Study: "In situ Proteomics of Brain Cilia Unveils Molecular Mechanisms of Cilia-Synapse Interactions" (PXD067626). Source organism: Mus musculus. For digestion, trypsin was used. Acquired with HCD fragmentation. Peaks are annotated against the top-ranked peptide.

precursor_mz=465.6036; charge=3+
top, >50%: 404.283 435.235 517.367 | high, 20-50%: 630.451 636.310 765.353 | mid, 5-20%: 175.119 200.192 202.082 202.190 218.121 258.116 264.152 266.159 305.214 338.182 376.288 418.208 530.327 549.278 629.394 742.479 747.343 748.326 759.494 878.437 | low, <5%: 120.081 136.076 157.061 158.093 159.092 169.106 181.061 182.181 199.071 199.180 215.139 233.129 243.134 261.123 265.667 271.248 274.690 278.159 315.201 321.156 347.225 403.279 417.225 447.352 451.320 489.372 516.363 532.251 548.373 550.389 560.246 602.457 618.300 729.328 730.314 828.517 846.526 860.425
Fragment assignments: {"517.367": "b2", "404.283": "b1", "435.235": "y3", "636.310": "y5", "630.451": "b3", "765.353": "y6", "175.119": "y1", "549.278": "y4", "747.343": "y6-H2O", "759.494": "b4", "418.208": "y3-NH3", "376.288": "a1", "218.121": "y3²⁺", "748.326": "y6-NH3", "878.437": "y7", "305.214": "tag ion", "202.082": "int SN", "338.182": "y2", "243.134": "int LE", "828.517": "b5-H2O", "532.251": "y4-NH3", "233.129": "int PY-CO", "489.372": "a2", "215.139": "int LE-CO", "846.526": "b5", "602.457": "a3", "136.076": "Y immonium", "158.093": "y1-NH3", "261.123": "int PY", "321.156": "y2-NH3", "417.225": "y3-H2O", "618.300": "y5-H2O", "860.425": "y7-H2O"}
Candidate peptides:
1) (tmtpro)-VLLESNPYR, probability 99%
Modified residues: a TMTpro tag on the N-terminus; Formula: C57[13C]7H104N14[15N]2O18; Theoretical neutral mass: 1393.7890 Da; Mass error: -0.0 ppm; Matched intensity: 78%; Bonds covered: 8 of 8; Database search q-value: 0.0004; Precursor neutral mass: 1393.789 Da; Specificity: one end was not made by the enzyme